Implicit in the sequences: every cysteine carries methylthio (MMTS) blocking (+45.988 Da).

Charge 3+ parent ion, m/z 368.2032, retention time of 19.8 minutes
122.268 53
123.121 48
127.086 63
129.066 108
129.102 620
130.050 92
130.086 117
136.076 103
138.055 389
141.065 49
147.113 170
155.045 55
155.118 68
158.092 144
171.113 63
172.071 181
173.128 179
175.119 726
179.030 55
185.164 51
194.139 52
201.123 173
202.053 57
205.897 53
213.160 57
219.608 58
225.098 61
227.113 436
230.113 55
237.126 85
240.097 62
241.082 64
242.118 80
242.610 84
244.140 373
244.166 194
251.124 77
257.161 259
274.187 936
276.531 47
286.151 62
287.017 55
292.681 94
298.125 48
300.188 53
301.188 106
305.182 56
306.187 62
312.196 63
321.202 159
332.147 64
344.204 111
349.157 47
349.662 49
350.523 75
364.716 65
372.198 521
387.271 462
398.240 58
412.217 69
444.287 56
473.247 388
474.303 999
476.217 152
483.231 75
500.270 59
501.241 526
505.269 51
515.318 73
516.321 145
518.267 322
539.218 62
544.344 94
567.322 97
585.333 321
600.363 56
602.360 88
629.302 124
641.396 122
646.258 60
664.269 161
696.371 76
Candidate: SRQEQSLVR [confident, 99%]
Modified residues: none
Precursor mass error: -1.2 ppm
Precursor neutral mass: 1101.588 Da
Labelled peaks: {"175.12": "y1", "274.19": "y2", "387.27": "y3", "194.14": "y3²⁺", "474.30": "y4", "602.36": "y5", "244.14": "b2", "372.20": "b3", "501.24": "b4", "251.12": "b4²⁺", "629.30": "b5", "158.09": "y1-NH3", "257.16": "y2-NH3", "585.33": "y5-NH3", "292.68": "y5-H2O²⁺", "227.11": "b2-NH3", "483.23": "b4-H2O", "242.12": "b4-H2O²⁺", "242.61": "b4-NH3²⁺", "349.66": "b6-H2O²⁺", "344.20": "a3", "473.25": "a4", "173.13": "int SL-CO", "185.16": "int LV-CO", "201.12": "int SL", "213.16": "int LV"}

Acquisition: This sample is of Marchantia polymorpha origin. Protease: trypsin. Recorded with HCD fragmentation (instrument: Orbitrap Exploris 480).